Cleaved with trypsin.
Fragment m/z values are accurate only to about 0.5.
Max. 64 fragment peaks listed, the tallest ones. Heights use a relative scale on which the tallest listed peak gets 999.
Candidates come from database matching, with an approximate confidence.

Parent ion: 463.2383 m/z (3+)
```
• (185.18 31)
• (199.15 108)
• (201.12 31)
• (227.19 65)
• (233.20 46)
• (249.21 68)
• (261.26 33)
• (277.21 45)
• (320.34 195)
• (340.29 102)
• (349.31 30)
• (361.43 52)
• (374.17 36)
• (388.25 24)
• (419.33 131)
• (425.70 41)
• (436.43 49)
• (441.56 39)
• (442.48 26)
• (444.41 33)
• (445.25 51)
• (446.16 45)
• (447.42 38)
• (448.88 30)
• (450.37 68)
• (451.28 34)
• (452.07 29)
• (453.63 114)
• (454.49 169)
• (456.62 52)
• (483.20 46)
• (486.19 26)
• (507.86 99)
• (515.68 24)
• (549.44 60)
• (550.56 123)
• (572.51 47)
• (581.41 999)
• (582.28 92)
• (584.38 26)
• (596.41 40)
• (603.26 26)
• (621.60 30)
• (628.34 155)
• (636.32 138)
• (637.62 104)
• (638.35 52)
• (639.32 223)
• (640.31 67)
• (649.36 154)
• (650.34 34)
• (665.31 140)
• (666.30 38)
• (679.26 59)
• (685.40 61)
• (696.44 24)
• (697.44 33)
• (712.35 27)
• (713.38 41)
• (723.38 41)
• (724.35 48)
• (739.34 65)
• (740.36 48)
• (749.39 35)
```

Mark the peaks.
[(639.32, "y6"), (320.34, "y6^2"), (507.86, "y9^2 +DFI"), (581.41, "y10^2 +M[+15.9949]"), (227.19, "b2 +LI"), (374.17, "b3 +M[+15.9949]"), (636.32, "b5 +DF"), (749.39, "b6 +I"), (199.15, "a2"), (640.31, "y6 iso1")]

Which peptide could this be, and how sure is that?
LIM[+15.9949]DFIPNHSGK, near certain, 99%